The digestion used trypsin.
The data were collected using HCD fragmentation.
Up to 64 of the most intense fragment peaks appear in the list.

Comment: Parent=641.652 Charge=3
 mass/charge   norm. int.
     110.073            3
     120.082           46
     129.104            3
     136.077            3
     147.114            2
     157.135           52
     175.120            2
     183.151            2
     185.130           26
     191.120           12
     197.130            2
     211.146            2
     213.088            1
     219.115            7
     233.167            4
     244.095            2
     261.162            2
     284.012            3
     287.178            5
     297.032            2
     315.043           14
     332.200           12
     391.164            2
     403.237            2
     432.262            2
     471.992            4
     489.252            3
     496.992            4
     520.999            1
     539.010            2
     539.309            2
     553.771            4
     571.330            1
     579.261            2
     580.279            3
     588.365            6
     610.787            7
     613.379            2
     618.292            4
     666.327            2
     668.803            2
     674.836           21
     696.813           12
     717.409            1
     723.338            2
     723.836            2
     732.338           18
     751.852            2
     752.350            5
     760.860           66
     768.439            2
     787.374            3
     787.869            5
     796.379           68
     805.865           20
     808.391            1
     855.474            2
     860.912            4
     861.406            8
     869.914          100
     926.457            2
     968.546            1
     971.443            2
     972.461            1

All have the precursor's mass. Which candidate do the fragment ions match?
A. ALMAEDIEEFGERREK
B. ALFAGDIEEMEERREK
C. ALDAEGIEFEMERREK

The answer is B.

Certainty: 99%
What each peak is: F immonium (120.082); y1-18 (129.104); y1 (147.114); a2 (157.135); b2 (185.130); FA-28 internal (191.120); FA internal (219.115); LF-28 internal (233.167); AGD internal (244.095); LF internal (261.162); b3 (332.200); FAGD internal (391.164); b4 (403.237); y3 (432.262); y7(2+) (489.252); y8(2+) (553.771); y4-17 (571.330); y14(3+) (580.279); y4 (588.365); y9(2+) (618.292); y10-17(2+) (666.327); y10(2+) (674.836); y5 (717.409); y11-18(2+) (723.338); y11-17(2+) (723.836); y12-18(2+) (751.852); y12-17(2+) (752.350); y12(2+) (760.860); y13-18(2+) (787.374); y13-17(2+) (787.869); y13(2+) (796.379); y14-18(2+) (860.912); y14-17(2+) (861.406); y14(2+) (869.914); y15(2+) (926.457)